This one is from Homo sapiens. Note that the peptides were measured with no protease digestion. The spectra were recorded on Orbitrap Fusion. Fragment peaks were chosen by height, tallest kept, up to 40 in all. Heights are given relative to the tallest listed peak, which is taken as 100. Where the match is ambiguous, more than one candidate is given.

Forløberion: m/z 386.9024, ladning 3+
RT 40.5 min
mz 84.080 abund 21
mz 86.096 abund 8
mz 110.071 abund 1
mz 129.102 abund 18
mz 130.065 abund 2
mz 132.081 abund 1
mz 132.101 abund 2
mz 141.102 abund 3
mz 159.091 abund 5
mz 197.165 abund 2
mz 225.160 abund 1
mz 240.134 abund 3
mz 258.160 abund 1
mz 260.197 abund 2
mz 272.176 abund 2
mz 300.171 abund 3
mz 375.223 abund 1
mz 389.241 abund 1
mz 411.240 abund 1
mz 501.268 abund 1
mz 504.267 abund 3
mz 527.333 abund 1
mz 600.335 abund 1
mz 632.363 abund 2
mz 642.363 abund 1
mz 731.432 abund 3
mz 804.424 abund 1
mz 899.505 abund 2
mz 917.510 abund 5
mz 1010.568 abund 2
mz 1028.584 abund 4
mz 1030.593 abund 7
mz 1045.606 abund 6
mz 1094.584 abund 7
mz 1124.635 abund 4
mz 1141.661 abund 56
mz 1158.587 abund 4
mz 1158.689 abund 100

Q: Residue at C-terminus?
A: Leucine or isoleucine, symbol L/I.

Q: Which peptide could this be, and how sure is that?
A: KLWVKDEKL - 0.99

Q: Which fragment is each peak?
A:
m/z 132.101: y1+
m/z 260.197: y2+
m/z 389.241: y3+
m/z 504.267: y4+
m/z 632.363: y5+
m/z 731.432: y6+
m/z 917.510: y7+
m/z 1030.593: y8+
m/z 527.333: b4+
m/z 899.505: b7+
m/z 225.160: b2-NH3+
m/z 411.240: b3-NH3+
m/z 1010.568: b8-NH3+
m/z 1158.689: precursor+
m/z 84.080: Imm-K-NH3
m/z 86.096: Imm-L/I
m/z 159.091: Imm-W

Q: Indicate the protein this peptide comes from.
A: Kinesin-like protein KIF23 (KIF23, Q02241), residues 643 to 651.

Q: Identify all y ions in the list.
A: y1, y2, y3, y4, y5, y6, y7 and y8.